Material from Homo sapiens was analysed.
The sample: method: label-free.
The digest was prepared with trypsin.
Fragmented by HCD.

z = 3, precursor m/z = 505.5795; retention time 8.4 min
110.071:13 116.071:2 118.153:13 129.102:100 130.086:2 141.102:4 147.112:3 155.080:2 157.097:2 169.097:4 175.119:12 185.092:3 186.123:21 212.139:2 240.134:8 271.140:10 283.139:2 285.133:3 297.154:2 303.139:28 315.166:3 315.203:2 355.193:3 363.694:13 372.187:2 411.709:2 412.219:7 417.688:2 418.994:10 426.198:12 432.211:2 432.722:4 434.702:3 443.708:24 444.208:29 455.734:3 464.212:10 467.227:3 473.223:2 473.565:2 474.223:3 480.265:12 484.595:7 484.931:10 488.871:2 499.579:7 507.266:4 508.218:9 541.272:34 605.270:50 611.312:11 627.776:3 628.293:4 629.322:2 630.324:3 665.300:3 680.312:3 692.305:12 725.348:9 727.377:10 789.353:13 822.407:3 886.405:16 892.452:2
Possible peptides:
#1 GKGEKEPPSPGM[+15.9949]ER	99%
Modifications: oxidation on M12; Calculated mass: 1513.7195 Da; Error: -1.9 ppm; Intensity explained: 54%; Source protein: Ribosomal RNA processing protein 1 homolog A (RRP1, P56182); Location: 375-388; Measured neutral mass: 1513.717 Da
Interpreted peaks: int(PG) (155.080); int(PS-CO) (157.097); b2-NH3 (169.097); y1 (175.119); int(PS) (185.092); b2 (186.123); y5-CH4SO^2 (271.140); y5^2 (303.139); b6^2 (315.166); b7^2 (363.694); b4 (372.187); y8-CH4SO^2 (411.709); b8^2 (412.219); y8-H2O^2 (434.702); y8^2 (443.708); int(GEKE) (444.208); b9^2 (455.734); p-H2O^3 (499.579); y4 (508.218); y5-CH4SO (541.272); y5 (605.270); b6-H2O (611.312); b6 (629.322); y6 (692.305); y7 (789.353); y8-CH4SO (822.407); y8 (886.405); b9-H2O (892.452)